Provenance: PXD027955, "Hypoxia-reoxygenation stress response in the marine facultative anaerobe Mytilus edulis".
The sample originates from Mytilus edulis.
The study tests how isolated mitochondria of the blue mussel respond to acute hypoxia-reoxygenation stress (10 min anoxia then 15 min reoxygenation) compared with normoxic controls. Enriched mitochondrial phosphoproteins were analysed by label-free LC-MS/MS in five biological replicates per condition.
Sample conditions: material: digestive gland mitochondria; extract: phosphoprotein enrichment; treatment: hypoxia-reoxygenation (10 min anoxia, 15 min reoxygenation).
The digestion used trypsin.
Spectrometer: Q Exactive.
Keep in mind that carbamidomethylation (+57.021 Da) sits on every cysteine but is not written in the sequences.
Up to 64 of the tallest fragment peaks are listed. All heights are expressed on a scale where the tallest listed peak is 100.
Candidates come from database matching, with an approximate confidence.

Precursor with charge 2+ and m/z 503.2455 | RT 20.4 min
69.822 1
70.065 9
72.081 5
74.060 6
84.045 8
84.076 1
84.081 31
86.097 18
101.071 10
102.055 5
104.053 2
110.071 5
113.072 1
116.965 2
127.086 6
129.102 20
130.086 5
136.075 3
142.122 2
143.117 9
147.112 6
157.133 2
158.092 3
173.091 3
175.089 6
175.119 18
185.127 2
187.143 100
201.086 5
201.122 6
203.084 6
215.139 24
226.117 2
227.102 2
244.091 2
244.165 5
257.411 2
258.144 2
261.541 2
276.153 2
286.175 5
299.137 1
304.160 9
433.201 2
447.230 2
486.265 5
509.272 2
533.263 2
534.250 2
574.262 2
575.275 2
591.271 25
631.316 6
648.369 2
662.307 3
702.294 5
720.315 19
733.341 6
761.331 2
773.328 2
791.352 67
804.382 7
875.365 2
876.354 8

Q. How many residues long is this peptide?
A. The peptide is 9 residues long.

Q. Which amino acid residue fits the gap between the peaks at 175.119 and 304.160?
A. The separation is 129.041, consistent with glutamate (E) at residue mass 129.043.

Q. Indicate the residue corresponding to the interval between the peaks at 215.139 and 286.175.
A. Gap of 71.036 observed, consistent with residue mass 71.037 for alanine (A).

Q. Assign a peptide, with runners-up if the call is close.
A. TLAEGTEER
Assignment confidence: 99%
Alternatives: none in contention

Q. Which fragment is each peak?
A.
187.143: a2
791.352: y7
591.271: y5
215.139: b2
720.315: y6
175.119: y1
86.097: imm(L/I)
304.160: y2
84.045: imm(E-18)
74.060: a1
102.055: imm(E)
201.086: internal-AE
286.175: b3
158.092: y1-17
173.091: internal-AE-28
534.250: y4
433.201: y3
185.127: internal-LA
157.133: internal-LA-28

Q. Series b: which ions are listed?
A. b2 and b3.

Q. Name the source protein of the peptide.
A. Peptidyl-prolyl cis-trans isomerase (MEDL_31887, A0A8S3SEX5), residues 61 to 69.